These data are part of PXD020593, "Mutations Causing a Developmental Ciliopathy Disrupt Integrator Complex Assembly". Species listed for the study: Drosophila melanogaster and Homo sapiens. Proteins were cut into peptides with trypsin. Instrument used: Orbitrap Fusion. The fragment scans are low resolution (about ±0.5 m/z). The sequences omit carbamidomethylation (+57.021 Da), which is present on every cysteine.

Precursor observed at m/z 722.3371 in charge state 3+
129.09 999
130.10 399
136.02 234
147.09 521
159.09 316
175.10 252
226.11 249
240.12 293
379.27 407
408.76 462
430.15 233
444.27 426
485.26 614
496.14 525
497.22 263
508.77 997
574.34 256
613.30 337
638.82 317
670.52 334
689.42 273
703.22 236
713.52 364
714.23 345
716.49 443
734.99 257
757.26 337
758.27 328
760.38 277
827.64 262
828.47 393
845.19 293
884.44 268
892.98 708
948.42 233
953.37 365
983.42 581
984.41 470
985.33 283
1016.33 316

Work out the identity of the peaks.
| m/z | ion |
|---|---|
| 147.09 | y1 |
| 485.26 | y4 |
| 613.30 | y5 |
| 760.38 | y6 |
| 408.76 | b6^2+ |
| 444.27 | b7^2+ |
| 1016.33 | b8 |
| 508.77 | b8^2+ |
| 574.34 | b9^2+ |
| 638.82 | b10^2+ |
| 703.22 | b11^2+ |
| 953.37 | b15^2+ |
| 129.09 | y1-H2O |
| 716.49 | precursor-H2O^3+ |
| 136.02 | immonium Y |

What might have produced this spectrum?
YRDHEDAEMEEFKPQIK (prob. 0.99)

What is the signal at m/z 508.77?
m/z 508.77 represents b8^2+, namely the first 8 residues (YRDHEDAE), charge 2+.

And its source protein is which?
LD23187p (Dmel\CG6686, Q95TU2, Drosophila melanogaster), residues 630 to 646; it is shared, with other genes numbering 1.

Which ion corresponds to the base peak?
m/z 129.09 represents y1-H2O, namely the last residue (K), charge 1+ after loss of water.

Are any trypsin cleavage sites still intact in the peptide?
1, located after R2.